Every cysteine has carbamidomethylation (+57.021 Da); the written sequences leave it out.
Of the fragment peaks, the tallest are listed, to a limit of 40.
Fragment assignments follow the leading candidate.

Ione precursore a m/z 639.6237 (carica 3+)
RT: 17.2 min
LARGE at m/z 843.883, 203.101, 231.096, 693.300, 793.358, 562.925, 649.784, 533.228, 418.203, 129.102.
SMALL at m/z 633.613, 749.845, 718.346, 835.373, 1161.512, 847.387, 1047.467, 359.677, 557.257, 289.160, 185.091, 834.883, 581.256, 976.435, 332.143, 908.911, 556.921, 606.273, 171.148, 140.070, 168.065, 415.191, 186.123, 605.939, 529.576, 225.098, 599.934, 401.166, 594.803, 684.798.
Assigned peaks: 186.123: int GK, 203.101: a2, 225.098: int SH, 231.096: b2, 289.160: y3, 332.143: b3, 359.677: y7^2, 401.166: b4-18, 415.191: y8-18^2, 418.203: y4, 533.228: y5, 562.925: y16^3, 581.256: y11^2, 605.939: y17^3, 606.273: y17^3 isotope, 633.613: prec-18^3, 649.784: y12^2, 693.300: y13^2, 718.346: y7, 749.845: y14^2, 793.358: y15^2, 834.883: y16-18^2, 835.373: y16-17^2, 843.883: y16^2, 847.387: y8, 976.435: y9, 1047.467: y10, 1161.512: y11
Candidates:
#1 TETSLSHNAEEGKDEGGR (prob. 0.99)
PTMs: none | Molecular formula: C75H121N25O34 | Calculated monoisotopic mass: 1915.8508 Da | Bond coverage: 14 of 17

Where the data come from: Sample organism: Caenorhabditis elegans. Sample conditions: material: embryos; treatment: heat stress (26 °C); extract: GFP-Trap immunoprecipitation. The enzyme used for digestion was trypsin. Peptides were fragmented with HCD and the spectra were recorded on Orbitrap Exploris 480.